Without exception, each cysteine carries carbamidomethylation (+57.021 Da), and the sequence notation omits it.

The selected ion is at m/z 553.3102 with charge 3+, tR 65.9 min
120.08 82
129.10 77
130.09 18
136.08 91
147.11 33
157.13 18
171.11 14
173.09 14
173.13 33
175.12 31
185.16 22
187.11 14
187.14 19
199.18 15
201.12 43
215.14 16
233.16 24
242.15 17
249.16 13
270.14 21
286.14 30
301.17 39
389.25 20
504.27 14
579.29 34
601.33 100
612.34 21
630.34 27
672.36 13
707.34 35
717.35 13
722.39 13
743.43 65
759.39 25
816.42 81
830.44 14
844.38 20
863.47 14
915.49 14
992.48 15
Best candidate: KVSDVTLVGSAPDITR
How sure: confident
PTMs: none
Chemical formula: C71H124N20O25
Matched intensity: 37%
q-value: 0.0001
Neutral mass: 1656.909 Da
Assigned peaks: 175.12 = y1, 301.17 = y5(2+), 389.25 = y3, 504.27 = y4, 601.33 = y5, 612.34 = b6-18, 630.34 = b6, 672.36 = y6, 743.43 = b7, 759.39 = y7, 816.42 = y8, 915.49 = y9

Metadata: Cleavage enzyme: trypsin.